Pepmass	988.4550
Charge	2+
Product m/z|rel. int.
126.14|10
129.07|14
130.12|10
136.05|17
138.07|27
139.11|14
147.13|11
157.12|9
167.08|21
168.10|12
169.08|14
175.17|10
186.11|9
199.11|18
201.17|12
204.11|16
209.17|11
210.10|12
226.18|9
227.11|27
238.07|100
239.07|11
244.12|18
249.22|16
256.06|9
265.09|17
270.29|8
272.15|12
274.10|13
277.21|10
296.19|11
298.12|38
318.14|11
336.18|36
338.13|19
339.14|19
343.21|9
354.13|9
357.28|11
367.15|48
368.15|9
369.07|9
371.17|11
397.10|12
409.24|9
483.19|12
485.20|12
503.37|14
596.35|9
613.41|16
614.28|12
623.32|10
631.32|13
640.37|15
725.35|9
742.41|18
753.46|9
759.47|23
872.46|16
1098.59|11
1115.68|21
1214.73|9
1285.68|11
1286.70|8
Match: S(ph)PAEPEAVNEIQQNELK
Estimated probability: 99%
Modified residues: phosphorylation on S1
Share of listed intensity explained: 41%
Cleavages seen: 10 of 16
Source protein: Phosphatidylinositide phosphatase SAC2 (Inpp5f, Q8CDA1)
Taxon: Mus musculus
Peak identities:
- 147.13: y1
- 503.37: y4
- 631.32: y5
- 759.47: y6
- 872.46: y7
- 1115.68: y9
- 1214.73: y10
- 1285.68: y11
- 265.09: b2
- 336.18: b3
- 613.41: y5-H2O
- 742.41: y6-NH3
- 1098.59: y9-NH3
- 167.08: b2-H3PO4
- 238.07: b3-H3PO4
- 318.14: b3-H2O
- 367.15: b4-H3PO4
- 368.15: b4-H3PO4 iso1
- 1286.70: y11 iso1

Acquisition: organism=Mus musculus. Spectrometer: Orbitrap Fusion Lumos. Fragments were measured at unit resolution, so match them within 0.5 m/z.